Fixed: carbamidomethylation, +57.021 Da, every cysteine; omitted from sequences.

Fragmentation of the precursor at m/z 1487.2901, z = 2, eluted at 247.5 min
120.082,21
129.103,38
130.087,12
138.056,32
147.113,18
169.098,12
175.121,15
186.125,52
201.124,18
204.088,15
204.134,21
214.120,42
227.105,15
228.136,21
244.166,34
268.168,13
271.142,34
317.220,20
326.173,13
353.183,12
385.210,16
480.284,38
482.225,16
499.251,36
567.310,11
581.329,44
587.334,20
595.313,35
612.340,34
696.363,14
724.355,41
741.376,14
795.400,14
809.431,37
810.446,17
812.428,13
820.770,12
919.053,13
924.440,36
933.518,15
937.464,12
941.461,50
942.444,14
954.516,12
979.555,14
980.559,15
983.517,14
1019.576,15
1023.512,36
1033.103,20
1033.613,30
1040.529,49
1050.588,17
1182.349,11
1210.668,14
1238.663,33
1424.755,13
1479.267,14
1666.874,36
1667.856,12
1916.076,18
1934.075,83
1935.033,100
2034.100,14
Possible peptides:
- NVGLDIEAEVPAVKDMLEAGILDTYLGK (99%)
Formula: C132H217N31O44S
Mass error: +8.1 ppm
Explained intensity: 56%
From protein: T-complex protein 1 subunit theta (CCT8, P50990)
Organism: Homo sapiens
Observed mass: 2972.566 Da
Fragment assignments: y1-H2O+ (129.103) | y1-NH3+ (130.087) | y1+ (147.113) | PA internal (169.098) | a2+ (186.125) | y2+ (204.134) | b2+ (214.120) | VPA internal (268.168) | b3+ (271.142) | y3+ (317.220) | EVP internal (326.173) | VGLD internal (385.210) | y4+ (480.284) | b5-NH3+ (482.225) | b5+ (499.251) | y5+ (581.329) | b6-NH3+ (595.313) | b6+ (612.340) | y6+ (696.363) | b7-NH3+ (724.355) | b7+ (741.376) | b8-NH3+ (795.400) | y7+ (809.431) | b8+ (812.428) | b9-NH3+ (924.440) | b9+ (941.461) | y9+ (979.555) | y9+ iso1 (980.559) | b10-NH3+ (1023.512) | b10+ (1040.529) | y10+ (1050.588) | y15+ (1666.874)

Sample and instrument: The sample was sourced from Homo sapiens. Conditions of this sample: material: cell line; strain: IOSE397. Protease: trypsin. Precursor fragmentation: HCD.